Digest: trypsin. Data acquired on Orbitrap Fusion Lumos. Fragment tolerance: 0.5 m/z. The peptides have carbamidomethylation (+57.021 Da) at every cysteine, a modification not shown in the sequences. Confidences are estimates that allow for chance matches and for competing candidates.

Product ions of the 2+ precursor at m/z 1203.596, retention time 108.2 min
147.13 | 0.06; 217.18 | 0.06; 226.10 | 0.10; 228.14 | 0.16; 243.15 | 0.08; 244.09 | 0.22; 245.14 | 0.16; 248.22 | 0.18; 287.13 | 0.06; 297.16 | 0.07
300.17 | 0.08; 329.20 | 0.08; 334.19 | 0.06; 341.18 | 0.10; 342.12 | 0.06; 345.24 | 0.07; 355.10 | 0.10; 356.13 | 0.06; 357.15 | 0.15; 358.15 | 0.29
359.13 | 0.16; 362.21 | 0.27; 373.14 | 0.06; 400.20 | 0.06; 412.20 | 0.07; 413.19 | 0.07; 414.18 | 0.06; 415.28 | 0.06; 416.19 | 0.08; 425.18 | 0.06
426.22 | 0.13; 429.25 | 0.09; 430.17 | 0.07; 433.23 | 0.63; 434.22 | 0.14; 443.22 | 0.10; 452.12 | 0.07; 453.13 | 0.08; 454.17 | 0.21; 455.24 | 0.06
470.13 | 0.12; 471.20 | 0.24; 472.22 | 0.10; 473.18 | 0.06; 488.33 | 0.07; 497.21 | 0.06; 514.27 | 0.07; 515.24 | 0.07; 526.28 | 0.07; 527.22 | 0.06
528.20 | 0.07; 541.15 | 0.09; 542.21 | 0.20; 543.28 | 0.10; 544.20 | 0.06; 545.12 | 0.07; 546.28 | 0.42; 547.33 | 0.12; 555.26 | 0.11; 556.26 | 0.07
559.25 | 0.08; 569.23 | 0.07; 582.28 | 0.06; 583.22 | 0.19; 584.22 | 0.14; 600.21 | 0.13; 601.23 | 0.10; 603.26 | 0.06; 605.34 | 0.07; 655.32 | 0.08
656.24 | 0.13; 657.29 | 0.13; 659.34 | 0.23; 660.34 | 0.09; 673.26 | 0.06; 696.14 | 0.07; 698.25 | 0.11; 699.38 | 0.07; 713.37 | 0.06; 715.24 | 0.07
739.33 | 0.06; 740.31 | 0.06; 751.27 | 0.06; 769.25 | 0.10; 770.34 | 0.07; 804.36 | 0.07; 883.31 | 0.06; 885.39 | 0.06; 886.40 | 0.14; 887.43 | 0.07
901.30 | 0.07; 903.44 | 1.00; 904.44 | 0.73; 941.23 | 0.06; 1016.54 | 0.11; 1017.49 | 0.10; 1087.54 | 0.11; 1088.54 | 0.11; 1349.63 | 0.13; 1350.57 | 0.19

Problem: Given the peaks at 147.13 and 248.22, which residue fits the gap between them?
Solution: With a residue mass of 101.05, threonine (T) matches the gap of 101.09.

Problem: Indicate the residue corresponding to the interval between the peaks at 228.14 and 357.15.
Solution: With a residue mass of 129.04, glutamate (E) matches the gap of 129.01.

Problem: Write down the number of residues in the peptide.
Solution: Length: 23 residues.

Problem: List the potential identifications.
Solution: GGLENEDADGVFDALPFLIANTK
Chance of being right: 99%
Alternatives: -

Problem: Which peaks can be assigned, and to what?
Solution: y(8) = 903.44 | y(8)+i = 904.44 | y(4) = 433.23 | y(5) = 546.28 | y(3) = 362.21 | b(5) = 471.20 | y(6) = 659.34 | b(5)-NH3 = 454.17 | b(6)-NH3 = 583.22 | y(2) = 248.22 | b(3) = 228.14 | b(4) = 357.15 | y(8)-NH3 = 886.40 | y(4)+i = 434.22 | y(12) = 1349.63 | b(6) = 600.21 | y(5)+i = 547.33 | y(9) = 1016.54 | b(7)-NH3 = 698.25 | y(10) = 1087.54 | a(5) = 443.22 | b(5)+i = 472.22 | b(8)-NH3 = 769.25 | y(6)+i = 660.34 | a(4) = 329.20 | y(4)-NH3 = 416.19 | b(5)-H2O = 453.13 | y(5)-H2O = 528.20 | y(3)-NH3 = 345.24 | b(9) = 901.30 | b(7) = 715.24 | b(7)-NH3+i = 699.38 | y(8)-NH3+i = 887.43 | b(5)-NH3+i = 455.24 | y(4)-H2O = 415.28 | b(10)-NH3 = 941.23 | b(6)-H2O = 582.28 | y(1) = 147.13 | b(9)-H2O = 883.31

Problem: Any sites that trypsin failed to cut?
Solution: No, none.

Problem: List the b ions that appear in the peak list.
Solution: b3, b4, b5, b6, b7 and b9.